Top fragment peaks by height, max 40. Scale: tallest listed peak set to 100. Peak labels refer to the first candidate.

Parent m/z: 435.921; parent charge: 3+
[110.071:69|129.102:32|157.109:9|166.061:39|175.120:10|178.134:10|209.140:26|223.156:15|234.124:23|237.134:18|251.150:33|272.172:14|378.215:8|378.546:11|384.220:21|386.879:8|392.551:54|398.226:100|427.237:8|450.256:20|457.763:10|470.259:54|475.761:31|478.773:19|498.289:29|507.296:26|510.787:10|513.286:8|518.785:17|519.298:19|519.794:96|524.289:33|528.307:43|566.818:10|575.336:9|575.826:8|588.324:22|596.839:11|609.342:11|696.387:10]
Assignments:
| m/z | ion |
|---|---|
| 175.120 | y1 |
| 272.172 | y2 |
| 478.773 | y8^2 |
| 528.307 | y9^2 |
| 596.839 | y10^2 |
| 398.226 | y10^3 |
| 251.150 | b2 |
| 157.109 | y1-H2O |
| 609.342 | y5-NH3 |
| 470.259 | y8-NH3^2 |
| 519.298 | y9-H2O^2 |
| 519.794 | y9-NH3^2 |
| 588.324 | y10-NH3^2 |
| 575.336 | b5-H2O |
| 223.156 | a2 |
| 209.140 | internal HV-CO |
| 237.134 | internal HV |
| 110.071 | immonium H |
Rank 1: IHVSRSPTRPR
How sure: 0.99
Molecular formula: C55H96N22O15
Cleavages seen: 5 of 10
Observed mass: 1304.741 Da

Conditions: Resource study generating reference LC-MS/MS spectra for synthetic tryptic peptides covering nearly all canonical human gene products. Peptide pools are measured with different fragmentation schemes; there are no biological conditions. Experimental condition: run type: standard. Fragmentation by HCD. The sample consists of synthetic peptides.